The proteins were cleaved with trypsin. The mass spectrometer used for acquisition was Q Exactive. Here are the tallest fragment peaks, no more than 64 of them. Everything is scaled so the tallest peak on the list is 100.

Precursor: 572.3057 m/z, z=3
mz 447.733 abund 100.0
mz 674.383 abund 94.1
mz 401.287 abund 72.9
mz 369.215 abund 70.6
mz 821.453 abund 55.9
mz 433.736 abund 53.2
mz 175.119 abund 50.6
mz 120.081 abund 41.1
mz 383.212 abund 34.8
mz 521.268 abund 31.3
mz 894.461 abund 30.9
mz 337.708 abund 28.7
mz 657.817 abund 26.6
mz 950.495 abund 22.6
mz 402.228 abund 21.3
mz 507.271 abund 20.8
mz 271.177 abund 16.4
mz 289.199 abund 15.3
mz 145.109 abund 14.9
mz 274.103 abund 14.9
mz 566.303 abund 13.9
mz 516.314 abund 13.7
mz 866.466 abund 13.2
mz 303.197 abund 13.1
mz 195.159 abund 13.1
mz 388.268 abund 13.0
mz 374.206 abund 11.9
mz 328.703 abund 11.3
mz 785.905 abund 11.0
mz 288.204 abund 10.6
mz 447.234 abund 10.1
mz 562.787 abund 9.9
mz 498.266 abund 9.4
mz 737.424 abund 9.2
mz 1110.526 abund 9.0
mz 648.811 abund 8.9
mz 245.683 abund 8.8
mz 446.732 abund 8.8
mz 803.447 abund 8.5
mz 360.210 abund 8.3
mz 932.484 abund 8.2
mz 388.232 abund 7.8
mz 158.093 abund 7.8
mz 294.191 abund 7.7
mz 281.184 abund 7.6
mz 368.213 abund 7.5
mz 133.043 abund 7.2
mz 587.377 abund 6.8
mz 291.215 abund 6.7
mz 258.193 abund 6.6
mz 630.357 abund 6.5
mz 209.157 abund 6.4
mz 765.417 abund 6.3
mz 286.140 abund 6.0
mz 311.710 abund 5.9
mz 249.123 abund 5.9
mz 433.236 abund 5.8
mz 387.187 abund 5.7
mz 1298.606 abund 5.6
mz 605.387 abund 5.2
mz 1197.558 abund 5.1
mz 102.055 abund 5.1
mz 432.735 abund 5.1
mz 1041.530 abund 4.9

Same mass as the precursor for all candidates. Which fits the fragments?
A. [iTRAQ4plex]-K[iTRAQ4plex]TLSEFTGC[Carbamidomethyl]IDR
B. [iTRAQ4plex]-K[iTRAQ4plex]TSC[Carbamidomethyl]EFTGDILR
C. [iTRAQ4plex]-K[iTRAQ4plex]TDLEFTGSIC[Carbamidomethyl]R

B - [iTRAQ4plex]-K[iTRAQ4plex]TSC[Carbamidomethyl]EFTGDILR. Matched fragment ions of the b and y series: 4 for A, 20 for B and 4 for C.

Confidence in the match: firm, 99%
Ion assignments: {"102.055": "imm. E", "120.081": "imm. F", "133.043": "imm. C(cam)", "145.109": "intact tag", "158.093": "y1-NH3", "175.119": "y1", "209.157": "b1++", "249.123": "internal-FT", "271.177": "y2-NH3", "274.103": "internal-TGD", "286.140": "internal-GDI", "288.204": "y2", "294.191": "b3-H2O++", "303.197": "b3++", "374.206": "b4-H2O++", "383.212": "b4++", "387.187": "internal-TGDI", "401.287": "y3", "402.228": "y7-H2O++", "447.733": "b5++", "516.314": "y4", "521.268": "b6++", "562.787": "b7-H2O++", "566.303": "precursor-H2O+++", "587.377": "b3-H2O", "605.387": "b3", "648.811": "b9-H2O++", "657.817": "b9++", "674.383": "y6", "737.424": "a4", "765.417": "b4", "803.447": "y7-H2O", "821.453": "y7", "866.466": "a5", "894.461": "b5", "932.484": "y8-H2O", "950.495": "y8", "1041.530": "b6", "1110.526": "y9", "1197.558": "y10", "1298.606": "y11"}